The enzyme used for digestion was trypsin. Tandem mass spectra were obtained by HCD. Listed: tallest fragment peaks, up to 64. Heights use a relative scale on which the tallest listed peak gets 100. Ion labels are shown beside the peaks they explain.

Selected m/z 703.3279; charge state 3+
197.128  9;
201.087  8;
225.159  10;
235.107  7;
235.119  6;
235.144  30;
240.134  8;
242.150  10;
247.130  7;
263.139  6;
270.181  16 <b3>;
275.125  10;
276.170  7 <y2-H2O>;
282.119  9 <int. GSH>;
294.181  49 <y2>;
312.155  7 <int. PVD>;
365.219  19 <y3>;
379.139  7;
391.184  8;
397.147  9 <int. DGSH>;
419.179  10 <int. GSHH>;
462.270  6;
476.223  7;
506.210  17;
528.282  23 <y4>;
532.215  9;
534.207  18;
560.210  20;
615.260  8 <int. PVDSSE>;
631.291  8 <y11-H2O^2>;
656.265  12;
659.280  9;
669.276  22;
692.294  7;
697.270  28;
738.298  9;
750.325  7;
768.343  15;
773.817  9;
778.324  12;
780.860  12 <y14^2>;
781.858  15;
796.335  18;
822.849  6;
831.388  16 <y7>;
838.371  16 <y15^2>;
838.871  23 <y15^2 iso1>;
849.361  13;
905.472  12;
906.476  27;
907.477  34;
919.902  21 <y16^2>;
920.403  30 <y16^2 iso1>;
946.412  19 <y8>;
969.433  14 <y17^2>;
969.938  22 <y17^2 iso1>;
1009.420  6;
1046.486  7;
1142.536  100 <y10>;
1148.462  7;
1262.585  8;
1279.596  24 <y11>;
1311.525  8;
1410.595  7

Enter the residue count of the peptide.
The peptide has 19 residues.

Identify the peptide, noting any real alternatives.
AVVYDGSHHPVDSSEYAFK (99%)

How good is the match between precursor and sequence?
-1.3 ppm, based on a calculated m/z of 703.3288.